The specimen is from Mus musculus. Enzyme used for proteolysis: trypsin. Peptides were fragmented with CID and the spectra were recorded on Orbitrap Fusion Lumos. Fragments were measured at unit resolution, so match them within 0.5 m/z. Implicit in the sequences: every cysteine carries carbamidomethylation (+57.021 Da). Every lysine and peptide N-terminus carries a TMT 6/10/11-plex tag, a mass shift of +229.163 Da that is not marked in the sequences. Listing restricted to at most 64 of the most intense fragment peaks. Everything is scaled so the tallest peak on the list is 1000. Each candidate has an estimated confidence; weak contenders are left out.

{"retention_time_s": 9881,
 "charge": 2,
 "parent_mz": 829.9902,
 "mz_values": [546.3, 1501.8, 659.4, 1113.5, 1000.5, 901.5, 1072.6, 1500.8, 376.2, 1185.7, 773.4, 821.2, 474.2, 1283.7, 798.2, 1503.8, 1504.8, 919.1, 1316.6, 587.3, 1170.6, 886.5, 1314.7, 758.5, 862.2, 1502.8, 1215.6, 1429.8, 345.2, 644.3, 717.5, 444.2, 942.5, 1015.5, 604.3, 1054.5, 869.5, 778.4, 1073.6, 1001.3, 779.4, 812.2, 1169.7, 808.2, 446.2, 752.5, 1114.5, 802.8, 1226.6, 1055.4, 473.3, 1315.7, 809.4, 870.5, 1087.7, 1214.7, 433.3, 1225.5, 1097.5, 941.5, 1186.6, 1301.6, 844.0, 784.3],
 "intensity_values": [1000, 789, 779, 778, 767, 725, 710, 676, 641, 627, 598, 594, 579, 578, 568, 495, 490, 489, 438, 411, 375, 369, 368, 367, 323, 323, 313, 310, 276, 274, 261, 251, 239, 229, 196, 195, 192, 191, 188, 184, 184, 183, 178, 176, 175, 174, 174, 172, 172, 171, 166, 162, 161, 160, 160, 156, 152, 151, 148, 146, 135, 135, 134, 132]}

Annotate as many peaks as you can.
345.2 is b1; 376.2 is y1; 446.2 is a2; 474.2 is b2; 546.3 is y3; 587.3 is b3; 644.3 is b4; 659.4 is y4; 758.5 is y5; 773.4 is b5; 821.2 is precursor-H2O 2+; 869.5 is y6-NH3; 886.5 is y6; 901.5 is b6; 1000.5 is b7; 1001.3 is b7 M+1; 1015.5 is y7; 1072.6 is y8; 1073.6 is y8 M+1; 1113.5 is b8; 1114.5 is b8 M+1; 1170.6 is b9; 1185.7 is y9; 1186.6 is y9 M+1; 1283.7 is b10; 1314.7 is y10; 1315.7 is y10 M+1

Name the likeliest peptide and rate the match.
DELGEQVLGLK, 0.99

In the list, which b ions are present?
b1, b2, b3, b4, b5, b6, b7, b8, b9 and b10.

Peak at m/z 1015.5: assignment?
m/z 1015.5 is identified as y7, representing the last 7 residues (EQVLGLK), charge 1+.